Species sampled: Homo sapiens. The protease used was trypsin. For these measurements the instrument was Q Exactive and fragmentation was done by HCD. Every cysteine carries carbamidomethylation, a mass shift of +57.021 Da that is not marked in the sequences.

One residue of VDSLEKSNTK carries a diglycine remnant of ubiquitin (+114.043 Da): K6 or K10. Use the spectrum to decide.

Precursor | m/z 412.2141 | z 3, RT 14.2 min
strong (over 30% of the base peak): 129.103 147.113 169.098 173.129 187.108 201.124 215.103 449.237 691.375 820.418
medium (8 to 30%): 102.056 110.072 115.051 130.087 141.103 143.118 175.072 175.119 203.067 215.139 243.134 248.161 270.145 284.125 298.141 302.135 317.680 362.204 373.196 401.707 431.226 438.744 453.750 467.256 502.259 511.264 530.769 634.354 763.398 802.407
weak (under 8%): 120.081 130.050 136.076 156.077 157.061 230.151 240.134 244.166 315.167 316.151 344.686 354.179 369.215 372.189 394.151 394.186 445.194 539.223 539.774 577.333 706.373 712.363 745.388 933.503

K6 is the site: VDSLEK(+114.04)SNTK. Putting the modification on K6 matches y1 at 147.113, y2 at 248.161 and y4 at 449.237; putting it on K10 does not.

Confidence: very strong
Peak assignments: 449.24 = y4 | 187.11 = a2 | 129.10 = y1-18 | 215.10 = b2 | 820.42 = y6 | 691.38 = y5 | 147.11 = y1 | 298.14 = internal DSL-18 | 130.09 = y1-17 | 248.16 = y2 | 362.20 = y3 | 802.41 = y6-18 | 401.71 = y6-18^2 | 102.06 = imm(E) | 467.26 = y7^2 | 302.14 = b3 | 502.26 = y8-17^2 | 284.13 = b3-18 | 431.23 = y4-18 | 316.15 = internal DSL | 933.50 = y7 | 230.15 = y2-18 | 445.19 = internal DSLE